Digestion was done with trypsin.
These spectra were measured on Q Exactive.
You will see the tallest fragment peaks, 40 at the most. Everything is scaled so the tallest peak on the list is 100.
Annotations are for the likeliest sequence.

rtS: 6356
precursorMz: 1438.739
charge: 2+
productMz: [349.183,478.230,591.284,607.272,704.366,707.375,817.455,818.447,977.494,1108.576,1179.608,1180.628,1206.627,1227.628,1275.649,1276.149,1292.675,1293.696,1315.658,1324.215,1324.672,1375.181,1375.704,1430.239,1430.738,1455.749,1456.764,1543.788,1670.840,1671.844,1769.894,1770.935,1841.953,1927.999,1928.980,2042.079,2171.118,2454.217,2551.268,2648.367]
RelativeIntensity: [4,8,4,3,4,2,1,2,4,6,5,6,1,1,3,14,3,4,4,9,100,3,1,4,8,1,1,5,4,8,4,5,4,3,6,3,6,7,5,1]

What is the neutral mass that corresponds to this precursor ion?
Result 2875.463 Da; calc: (m/z − 1.00728) × 2.

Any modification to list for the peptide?
Modifications to report: none.

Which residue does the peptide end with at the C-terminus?
Arginine, i.e. R.

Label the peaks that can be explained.
- 349.183: y3
- 591.284: y5
- 704.366: y6
- 817.455: y7
- 1108.576: y10
- 1179.608: y11
- 1292.675: y12
- 1455.749: y13
- 1670.840: y15
- 1769.894: y16
- 1927.999: y18
- 1275.649: y24 2+
- 707.375: b7
- 1206.627: b12
- 1315.658: y25-NH3 2+
- 1430.239: parent-NH3 2+
- 478.230: int. VQSY
- 607.272: int. PPPADE
- 1430.738: parent-NH3 2+ isotope
- 1456.764: y13 isotope
- 1671.844: y15 isotope

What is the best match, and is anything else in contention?
KTPPPADELSAVQSYLAGSFLLQNSSR
Confidence: secure, 99%
Other candidates: none close

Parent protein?
Peptidase, M16 (Pitrilysin) family (MXAN_1624, Q1DBU7), residues 376 to 402.

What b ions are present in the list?
b7 and b12.